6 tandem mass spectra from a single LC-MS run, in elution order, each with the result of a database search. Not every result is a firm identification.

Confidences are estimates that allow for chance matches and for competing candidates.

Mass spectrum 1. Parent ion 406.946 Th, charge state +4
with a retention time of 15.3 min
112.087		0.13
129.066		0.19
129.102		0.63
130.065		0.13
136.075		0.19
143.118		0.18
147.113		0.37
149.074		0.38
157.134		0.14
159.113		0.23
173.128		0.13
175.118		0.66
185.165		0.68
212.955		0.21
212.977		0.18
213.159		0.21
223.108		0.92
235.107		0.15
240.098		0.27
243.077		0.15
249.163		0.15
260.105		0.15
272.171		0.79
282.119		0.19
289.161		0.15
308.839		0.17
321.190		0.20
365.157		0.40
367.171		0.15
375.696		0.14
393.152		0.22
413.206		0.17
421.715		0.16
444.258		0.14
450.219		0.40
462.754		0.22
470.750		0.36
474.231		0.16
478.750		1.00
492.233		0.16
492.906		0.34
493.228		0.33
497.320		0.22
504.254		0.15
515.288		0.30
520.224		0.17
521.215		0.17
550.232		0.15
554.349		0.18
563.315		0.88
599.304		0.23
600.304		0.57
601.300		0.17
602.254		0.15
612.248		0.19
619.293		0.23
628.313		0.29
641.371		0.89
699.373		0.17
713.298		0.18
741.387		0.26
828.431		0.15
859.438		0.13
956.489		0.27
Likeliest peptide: MQQSGHPW(diox)SGPKPR (probable)
Molecular formula: C69H105N23O21S; Observed mass: 1623.755 Da; Order not fixed by the main ion series: M1-Q2, S4-H6, S9-G10, P11-K12
What each peak is: 112.087: R-NH3 immonium, 175.118: y1+, 243.077: b2-NH3+, 249.163: y4++, 260.105: b2+, 272.171: y2+, 282.119: internal SGH, 321.190: y6++, 413.206: y11+++, 421.715: y7-NH3++, 478.750: y8++, 497.320: y4+, 641.371: y6+, 859.438: y7+, 956.489: y8+

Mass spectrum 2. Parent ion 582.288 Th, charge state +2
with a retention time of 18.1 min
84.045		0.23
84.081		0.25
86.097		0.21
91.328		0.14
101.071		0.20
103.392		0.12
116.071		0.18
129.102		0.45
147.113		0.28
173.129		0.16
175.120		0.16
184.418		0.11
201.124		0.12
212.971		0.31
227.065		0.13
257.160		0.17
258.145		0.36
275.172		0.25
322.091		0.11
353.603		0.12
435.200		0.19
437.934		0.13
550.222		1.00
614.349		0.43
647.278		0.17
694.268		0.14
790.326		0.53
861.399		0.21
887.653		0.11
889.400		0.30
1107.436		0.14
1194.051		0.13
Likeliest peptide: RYDDPE(me)VQK (probable)
Molecular formula: C50H78N14O18; Observed mass: 1162.561 Da; Order not fixed by the main ion series: R1-D3
What each peak is: 84.045: Q-NH3 immonium, 84.081: K-NH3 immonium, 101.071: Q immonium, 129.102: y1-H2O+, 147.113: y1+, 257.160: y2-H2O+, 258.145: y2-NH3+, 275.172: y2+, 435.200: b3+, 550.222: b4+, 614.349: y5+, 647.278: b5+, 790.326: b6+, 889.400: b7+

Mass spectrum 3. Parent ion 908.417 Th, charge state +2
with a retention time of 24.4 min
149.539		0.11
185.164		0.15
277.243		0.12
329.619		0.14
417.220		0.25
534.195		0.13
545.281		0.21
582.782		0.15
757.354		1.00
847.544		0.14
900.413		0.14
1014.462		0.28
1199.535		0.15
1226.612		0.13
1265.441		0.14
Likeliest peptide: LVAGEM(ox)GQNE(me)PDQGGQR (possible)
Observed mass: 1814.819 Da
What each peak is: 185.164: a2+, 417.220: y4+, 545.281: y5+, 757.354: y7+, 900.413: y8+, 1014.462: y9+, 1199.535: y11+

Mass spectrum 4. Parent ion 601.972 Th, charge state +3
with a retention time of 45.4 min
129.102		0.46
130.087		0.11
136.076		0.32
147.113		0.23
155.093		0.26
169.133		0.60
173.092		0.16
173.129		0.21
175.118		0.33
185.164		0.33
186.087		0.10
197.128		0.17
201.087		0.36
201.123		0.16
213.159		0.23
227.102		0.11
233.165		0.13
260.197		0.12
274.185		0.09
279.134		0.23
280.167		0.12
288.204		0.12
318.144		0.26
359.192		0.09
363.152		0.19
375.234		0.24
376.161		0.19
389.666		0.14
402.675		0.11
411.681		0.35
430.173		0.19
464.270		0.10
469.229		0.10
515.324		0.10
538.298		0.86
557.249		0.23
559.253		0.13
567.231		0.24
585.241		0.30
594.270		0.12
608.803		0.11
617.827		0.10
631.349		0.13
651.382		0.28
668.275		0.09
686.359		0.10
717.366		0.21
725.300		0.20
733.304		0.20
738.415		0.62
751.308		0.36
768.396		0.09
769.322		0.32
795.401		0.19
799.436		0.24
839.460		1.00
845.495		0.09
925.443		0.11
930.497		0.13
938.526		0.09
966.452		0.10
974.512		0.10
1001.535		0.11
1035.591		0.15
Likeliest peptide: (fo)-TYHHTTPVTSLYSLR (probable)
Molecular formula: C81H122N22O25; Observed mass: 1802.894 Da; Order not fixed by the main ion series: T1-H3
What each peak is: 136.076: Y immonium, 175.118: y1+, 288.204: y2+, 375.234: y3+, 376.161: b6-H2O++, 430.173: b3+, 538.298: y4+, 567.231: b4+, 651.382: y5+, 668.275: b5+, 738.415: y6+, 751.308: b6-H2O+, 769.322: b6+, 839.460: y7+, 938.526: y8+, 1035.591: y9+

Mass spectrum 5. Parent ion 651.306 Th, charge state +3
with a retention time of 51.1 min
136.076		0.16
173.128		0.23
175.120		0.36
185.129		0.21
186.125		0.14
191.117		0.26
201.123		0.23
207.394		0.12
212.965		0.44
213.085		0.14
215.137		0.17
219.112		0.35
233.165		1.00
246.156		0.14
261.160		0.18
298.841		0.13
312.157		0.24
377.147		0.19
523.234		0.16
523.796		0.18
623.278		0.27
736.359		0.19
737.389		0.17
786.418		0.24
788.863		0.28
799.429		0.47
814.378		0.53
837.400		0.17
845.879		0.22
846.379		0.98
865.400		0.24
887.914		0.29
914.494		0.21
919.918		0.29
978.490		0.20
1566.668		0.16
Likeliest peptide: LFDSN(-nh3)NDGKLELTEM(ox)AR (unlikely); or LFDSNN(-nh3)DGKLELTEM(ox)AR (unlikely)
Observed mass: 1950.896 Da
What each peak is for the leading candidate: 175.120: y1+, 186.125: internal GK, 215.137: internal LT, 233.165: a2+, 246.156: y2+, 261.160: b2+, 623.278: y5+, 736.359: y6+, 788.863: y14++, 814.378: y15-CH4SO++, 846.379: y15++, 865.400: y7+, 887.914: y16-CH4SO++, 914.494: y8-CH4SO+, 919.918: y16++, 978.490: y8+

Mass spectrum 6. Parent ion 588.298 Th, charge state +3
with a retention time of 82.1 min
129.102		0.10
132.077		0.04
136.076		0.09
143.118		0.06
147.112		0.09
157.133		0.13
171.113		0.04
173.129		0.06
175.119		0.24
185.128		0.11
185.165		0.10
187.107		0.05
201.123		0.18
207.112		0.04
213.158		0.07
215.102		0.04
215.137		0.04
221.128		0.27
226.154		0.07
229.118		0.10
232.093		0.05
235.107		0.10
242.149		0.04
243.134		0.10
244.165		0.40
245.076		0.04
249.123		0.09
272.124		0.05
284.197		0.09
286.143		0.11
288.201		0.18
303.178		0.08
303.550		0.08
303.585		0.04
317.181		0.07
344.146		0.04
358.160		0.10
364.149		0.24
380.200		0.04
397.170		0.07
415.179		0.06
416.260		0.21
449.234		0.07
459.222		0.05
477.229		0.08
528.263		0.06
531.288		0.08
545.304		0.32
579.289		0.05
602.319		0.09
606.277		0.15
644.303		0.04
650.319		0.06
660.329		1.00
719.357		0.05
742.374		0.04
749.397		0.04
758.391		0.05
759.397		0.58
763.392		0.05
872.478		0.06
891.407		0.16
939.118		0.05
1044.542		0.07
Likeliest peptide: TFDIQ(deam)LGDIVDEIQR (confident)
Molecular formula: C77H123N19O28; Observed mass: 1761.872 Da; Order not fixed by the main ion series: T1-F2, G7-D8
What each peak is: 143.118: internal LG-CO, 171.113: internal LG, 175.119: y1+, 185.165: internal IV-CO, 187.107: internal VD-CO, 201.123: internal DI-CO, 213.158: internal IV, 215.102: internal VD, 215.137: internal IQ(deam)-CO, 221.128: a2+, 229.118: internal DI, 242.149: internal IQ, 243.134: internal IQ(deam), 245.076: internal DE, 249.123: b2+, 303.178: y2+, 344.146: internal VDE, 358.160: internal DIQ(deam), 364.149: b3+, 380.200: y6++, 415.179: internal Q(deam)LGD, 416.260: y3+, 459.222: b4-H2O+, 477.229: b4+, 545.304: y4+, 606.277: b5+, 660.329: y5+, 719.357: b6+, 742.374: y6-NH3+, 759.397: y6+, 872.478: y7+, 891.407: b8+, 1044.542: y9+

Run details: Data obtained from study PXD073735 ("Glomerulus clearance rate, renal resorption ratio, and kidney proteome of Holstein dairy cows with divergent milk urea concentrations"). Sampled organism(s): Bos taurus. Peptides were produced with trypsin as the protease. For these measurements the instrument was Q Exactive HF.